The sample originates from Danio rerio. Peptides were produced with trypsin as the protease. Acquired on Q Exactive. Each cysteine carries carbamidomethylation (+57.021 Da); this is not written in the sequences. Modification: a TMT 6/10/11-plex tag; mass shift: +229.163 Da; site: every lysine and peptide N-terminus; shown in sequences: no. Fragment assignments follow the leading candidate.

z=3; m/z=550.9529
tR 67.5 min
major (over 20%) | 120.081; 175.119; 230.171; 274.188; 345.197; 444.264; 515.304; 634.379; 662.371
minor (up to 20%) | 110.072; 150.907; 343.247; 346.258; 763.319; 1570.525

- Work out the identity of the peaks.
  120.081 (imm. F), 175.119 (y1), 230.171 (intact tag), 274.188 (y2), 345.197 (b1), 444.264 (b2), 515.304 (b3), 634.379 (a4), 662.371 (b4), 763.319 (y7)

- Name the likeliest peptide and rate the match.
  1. DVAFLIDGSDDVR (prob. 99%)

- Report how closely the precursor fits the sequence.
  -5.7 ppm, based on a calculated m/z of 550.9561.

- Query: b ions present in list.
  b1, b2, b3 and b4.